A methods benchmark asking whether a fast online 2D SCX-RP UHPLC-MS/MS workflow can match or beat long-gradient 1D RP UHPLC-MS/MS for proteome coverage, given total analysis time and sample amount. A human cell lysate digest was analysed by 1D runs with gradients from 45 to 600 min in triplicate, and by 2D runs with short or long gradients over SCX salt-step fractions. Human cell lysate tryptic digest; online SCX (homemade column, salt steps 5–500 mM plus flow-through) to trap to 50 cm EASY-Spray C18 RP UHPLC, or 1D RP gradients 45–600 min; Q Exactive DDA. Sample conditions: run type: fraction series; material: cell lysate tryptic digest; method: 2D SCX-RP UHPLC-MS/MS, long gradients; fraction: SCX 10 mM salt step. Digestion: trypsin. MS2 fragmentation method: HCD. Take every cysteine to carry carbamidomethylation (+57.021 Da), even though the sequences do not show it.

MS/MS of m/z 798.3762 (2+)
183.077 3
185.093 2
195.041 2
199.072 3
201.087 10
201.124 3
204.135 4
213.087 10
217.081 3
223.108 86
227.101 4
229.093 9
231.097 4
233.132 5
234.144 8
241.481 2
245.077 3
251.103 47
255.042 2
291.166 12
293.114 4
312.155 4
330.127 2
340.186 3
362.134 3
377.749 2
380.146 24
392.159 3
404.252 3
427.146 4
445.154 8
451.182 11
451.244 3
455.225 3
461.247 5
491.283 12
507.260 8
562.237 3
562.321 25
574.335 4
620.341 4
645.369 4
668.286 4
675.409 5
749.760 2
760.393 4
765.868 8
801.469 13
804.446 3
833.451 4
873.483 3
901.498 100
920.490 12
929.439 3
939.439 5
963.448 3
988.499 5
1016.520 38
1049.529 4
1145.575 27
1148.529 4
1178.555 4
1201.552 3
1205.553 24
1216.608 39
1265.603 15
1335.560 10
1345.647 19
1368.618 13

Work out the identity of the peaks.
204.135 (y2+), 291.166 (y3+), 404.252 (y4+), 491.283 (y5+), 562.321 (y6+), 675.409 (y7+), 804.446 (y8+), 901.498 (y9+), 1016.520 (y10+), 1145.575 (y11+), 1216.608 (y12+), 1345.647 (y13+), 251.103 (b2+), 380.146 (b3+), 451.182 (b4+), 362.134 (b3-H2O+), 223.108 (a2+), 183.077 (internal EA-H2O), 185.093 (internal DP-CO), 201.087 (internal EA), 201.124 (internal SL), 213.087 (internal DP), 217.081 (internal Q[Deamidated]D-CO), 227.101 (internal PE), 245.077 (internal Q[Deamidated]D), 293.114 (internal YE), 340.186 (internal PEI), 445.154 (internal EAQ[Deamidated]D)

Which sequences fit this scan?
SYEAQ[Deamidated]DPEIASLSGK (firm, 99%)
Probably mixed in: NNYGCDLDALGTGAR [z=2] - 229.093 (b2+), 392.159 (b3+), 461.247 (y5+), 574.335 (y6+), 645.369 (y7+), 760.393 (y8+), 873.483 (y9+), 1205.553 (y12+), 1368.618 (y13+)